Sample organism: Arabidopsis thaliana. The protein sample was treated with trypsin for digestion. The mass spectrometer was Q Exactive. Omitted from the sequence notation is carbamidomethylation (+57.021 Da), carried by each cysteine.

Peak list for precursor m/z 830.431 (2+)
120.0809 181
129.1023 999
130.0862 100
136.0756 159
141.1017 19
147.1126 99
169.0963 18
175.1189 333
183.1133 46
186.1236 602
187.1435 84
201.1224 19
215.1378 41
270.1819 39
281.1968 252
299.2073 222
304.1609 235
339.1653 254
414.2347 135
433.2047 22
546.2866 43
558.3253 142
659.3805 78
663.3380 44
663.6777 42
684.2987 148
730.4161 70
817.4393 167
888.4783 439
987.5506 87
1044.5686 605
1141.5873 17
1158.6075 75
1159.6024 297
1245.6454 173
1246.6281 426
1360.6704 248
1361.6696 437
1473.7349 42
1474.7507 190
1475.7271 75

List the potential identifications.
* GKIDSN(deam)GVASALLEER 0.95

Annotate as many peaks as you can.
y_10 (1044.5686), b_2 (186.1236), y_8 (888.4783), y_13 (1361.6696), y_12 (1246.6281), y_1 (175.1189), y_11 (1159.6024), b_3-H2O (281.1968), y_2 (304.1609), b_3 (299.2073), y_14 (1474.7507), y_7 (817.4393), b_4 (414.2347), y_9 (987.5506), y_5 (659.3805), y_6 (730.4161), y_4 (546.2866), y_3 (433.2047), b_2-NH3 (169.0963), y_11-H2O (1141.5873)